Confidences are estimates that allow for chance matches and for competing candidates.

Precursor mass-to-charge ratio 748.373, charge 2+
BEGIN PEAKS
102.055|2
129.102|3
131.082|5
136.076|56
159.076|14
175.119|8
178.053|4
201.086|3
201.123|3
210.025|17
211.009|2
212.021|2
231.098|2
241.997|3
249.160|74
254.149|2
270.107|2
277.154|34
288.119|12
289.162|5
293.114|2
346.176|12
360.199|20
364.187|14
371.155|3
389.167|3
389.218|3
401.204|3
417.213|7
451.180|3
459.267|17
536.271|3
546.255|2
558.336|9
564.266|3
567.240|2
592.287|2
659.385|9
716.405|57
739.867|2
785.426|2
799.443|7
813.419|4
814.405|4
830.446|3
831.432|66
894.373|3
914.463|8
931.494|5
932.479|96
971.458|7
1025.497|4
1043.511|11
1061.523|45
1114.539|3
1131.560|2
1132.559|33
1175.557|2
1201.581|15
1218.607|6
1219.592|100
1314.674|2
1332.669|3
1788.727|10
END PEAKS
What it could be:
1. YLSAETN[+0.9840]GTVVANR (99%)
PTMs: deamidation on N7; Matched intensity: 88%; Bonds covered: 13 of 13
Labelled peaks: 175.119 y1; 289.162 y2; 360.199 y3; 459.267 y4; 558.336 y5; 659.385 y6; 716.405 y7; 831.432 y8; 932.479 y9; 1061.523 y10; 1132.559 y11; 1219.592 y12; 1332.669 y13; 277.154 b2; 364.187 b3; 564.266 b5; 813.419 y8-H2O; 814.405 y8-NH3; 914.463 y9-H2O; 1043.511 y10-H2O; 1114.539 y11-H2O; 1201.581 y12-H2O; 1314.674 y13-H2O; 346.176 b3-H2O; 417.213 b4-H2O; 546.255 b5-H2O; 249.160 a2; 536.271 a5; 739.867 precursor-NH3²⁺; 131.082 int SA-CO; 159.076 int SA; 201.086 int AE; 201.123 int LS; 231.098 int ET; 270.107 int SAE-H2O; 288.119 int SAE; 389.167 int SAET; 401.204 int LSAE; 102.055 immonium E; 136.076 immonium Y

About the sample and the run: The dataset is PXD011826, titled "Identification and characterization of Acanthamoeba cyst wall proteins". The sample is from Acanthamoeba castellanii str. Neff. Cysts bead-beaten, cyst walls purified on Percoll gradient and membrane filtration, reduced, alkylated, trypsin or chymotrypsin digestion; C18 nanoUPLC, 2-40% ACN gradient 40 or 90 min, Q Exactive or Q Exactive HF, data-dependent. Experimental condition: strain: Neff; material: purified mature cyst walls. Proteolytic enzyme: trypsin.